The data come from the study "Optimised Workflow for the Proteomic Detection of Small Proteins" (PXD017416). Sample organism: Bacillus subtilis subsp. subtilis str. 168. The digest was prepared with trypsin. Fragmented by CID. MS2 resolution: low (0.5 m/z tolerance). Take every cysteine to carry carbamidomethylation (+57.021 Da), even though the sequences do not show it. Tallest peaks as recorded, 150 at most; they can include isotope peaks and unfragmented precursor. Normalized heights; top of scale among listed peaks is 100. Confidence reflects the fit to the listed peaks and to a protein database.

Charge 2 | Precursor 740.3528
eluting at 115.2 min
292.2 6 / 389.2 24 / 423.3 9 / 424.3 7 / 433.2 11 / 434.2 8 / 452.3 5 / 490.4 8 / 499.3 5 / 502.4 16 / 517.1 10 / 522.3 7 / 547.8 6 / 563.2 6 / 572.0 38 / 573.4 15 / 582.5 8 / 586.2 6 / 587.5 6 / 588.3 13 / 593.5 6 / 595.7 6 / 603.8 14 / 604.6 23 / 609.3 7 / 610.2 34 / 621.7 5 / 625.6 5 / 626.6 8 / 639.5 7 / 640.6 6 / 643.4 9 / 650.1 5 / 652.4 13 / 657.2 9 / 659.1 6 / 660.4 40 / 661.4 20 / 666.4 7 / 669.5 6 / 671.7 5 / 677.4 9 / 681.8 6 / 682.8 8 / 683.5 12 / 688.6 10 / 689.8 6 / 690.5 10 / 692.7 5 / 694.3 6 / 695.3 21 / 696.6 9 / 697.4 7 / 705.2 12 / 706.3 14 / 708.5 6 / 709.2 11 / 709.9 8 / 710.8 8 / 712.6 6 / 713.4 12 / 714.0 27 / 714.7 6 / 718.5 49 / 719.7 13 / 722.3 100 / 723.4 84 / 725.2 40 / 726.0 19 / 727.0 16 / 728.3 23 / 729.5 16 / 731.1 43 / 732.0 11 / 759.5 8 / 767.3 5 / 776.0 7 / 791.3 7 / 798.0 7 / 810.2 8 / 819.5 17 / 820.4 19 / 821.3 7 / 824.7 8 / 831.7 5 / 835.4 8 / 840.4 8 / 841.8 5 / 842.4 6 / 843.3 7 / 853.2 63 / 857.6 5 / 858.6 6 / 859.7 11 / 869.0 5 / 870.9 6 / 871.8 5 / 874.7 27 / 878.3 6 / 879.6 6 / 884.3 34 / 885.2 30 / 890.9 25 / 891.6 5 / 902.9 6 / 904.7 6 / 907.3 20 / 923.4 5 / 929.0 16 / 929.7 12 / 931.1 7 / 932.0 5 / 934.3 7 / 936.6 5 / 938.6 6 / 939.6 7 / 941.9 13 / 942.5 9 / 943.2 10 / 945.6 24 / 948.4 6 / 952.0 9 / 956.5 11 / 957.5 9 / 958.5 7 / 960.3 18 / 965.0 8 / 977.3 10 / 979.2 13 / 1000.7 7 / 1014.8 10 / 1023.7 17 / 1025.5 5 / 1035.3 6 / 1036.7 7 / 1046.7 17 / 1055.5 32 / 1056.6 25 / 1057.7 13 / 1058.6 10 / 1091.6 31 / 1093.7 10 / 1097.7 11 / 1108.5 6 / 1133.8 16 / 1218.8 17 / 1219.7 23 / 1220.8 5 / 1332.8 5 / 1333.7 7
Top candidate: [Carbamyl]-DGMSTADVSAILEK (confidence 65%)
Precursor neutral mass: 1478.691 Da
Annotated peaks:
ion	m/z
y3	389.2
y4	502.4
b5-H2O	517.1
y5	573.4
b6-H2O	588.3
y6-NH3	643.4
y6	660.4
y6 M+1	661.4
p-H2O²⁺	731.1
y7	759.5
b8	820.4
b8 M+1	821.3
y8	874.7
b9	907.3
y9	945.6
y10	1046.7
b11	1091.6
y11	1133.8
b13	1333.7